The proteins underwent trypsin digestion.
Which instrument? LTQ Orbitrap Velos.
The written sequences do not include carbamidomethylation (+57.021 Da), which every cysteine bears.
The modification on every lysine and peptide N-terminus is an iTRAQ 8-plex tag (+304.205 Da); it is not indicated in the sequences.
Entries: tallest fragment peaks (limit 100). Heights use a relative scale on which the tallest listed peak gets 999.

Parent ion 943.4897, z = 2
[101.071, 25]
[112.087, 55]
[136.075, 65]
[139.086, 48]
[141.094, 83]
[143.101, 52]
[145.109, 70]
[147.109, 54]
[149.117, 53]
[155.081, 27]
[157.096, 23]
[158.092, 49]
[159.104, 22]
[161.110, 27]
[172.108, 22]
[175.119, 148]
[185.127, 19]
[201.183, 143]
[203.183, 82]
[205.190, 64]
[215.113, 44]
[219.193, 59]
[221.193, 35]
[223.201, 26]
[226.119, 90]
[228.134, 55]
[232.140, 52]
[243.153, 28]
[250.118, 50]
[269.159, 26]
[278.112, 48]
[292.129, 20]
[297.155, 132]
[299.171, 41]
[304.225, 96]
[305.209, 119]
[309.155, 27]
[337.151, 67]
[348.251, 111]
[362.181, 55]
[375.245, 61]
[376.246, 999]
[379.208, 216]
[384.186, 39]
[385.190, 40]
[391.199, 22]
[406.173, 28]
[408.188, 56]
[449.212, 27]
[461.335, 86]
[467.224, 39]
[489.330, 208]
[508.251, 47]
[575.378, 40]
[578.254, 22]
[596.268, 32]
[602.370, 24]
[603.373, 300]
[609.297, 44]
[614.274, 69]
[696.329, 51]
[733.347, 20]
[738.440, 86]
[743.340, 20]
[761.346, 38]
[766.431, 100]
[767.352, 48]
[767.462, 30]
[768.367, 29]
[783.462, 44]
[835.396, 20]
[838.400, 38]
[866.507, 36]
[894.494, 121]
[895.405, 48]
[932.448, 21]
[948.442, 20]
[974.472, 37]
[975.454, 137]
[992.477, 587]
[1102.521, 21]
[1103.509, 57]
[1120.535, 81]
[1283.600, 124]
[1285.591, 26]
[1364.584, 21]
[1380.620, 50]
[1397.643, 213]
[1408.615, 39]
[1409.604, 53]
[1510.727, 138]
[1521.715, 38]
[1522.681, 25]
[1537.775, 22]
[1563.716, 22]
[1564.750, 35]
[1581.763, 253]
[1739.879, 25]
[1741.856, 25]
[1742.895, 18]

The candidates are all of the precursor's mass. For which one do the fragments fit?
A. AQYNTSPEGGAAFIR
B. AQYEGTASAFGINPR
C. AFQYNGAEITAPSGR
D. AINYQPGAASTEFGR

Option D: AINYQPGAASTEFGR.

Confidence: 0.99
Peak annotations:
101.071 immonium Q
112.087 immonium R-NH3
136.075 immonium Y
155.081 PG internal
158.092 y(1)-NH3
175.119 y(1)
215.113 y(2)-NH3
226.119 QP internal
228.134 IN internal
232.140 y(2)
250.118 NY-CO internal
278.112 NY internal
292.129 YQ internal
297.155 PGAA internal
305.209 whole tag
348.251 a(1)
362.181 y(3)-NH3
376.246 b(1)
379.208 y(3)
384.186 y(7)++
391.199 INY internal
406.173 NYQ internal
461.335 a(2)
489.330 b(2)
508.251 y(4)
575.378 a(3)
603.373 b(3)
609.297 y(5)
696.329 y(6)
738.440 a(4)
766.431 b(4)
838.400 y(8)
866.507 a(5)
894.494 b(5)
974.472 y(10)-H2O
975.454 y(10)-NH3
992.477 y(10)
1102.521 y(11)-H2O
1103.509 y(11)-NH3
1120.535 y(11)
1283.600 y(12)
1380.620 y(13)-NH3
1397.643 y(13)
1510.727 y(14)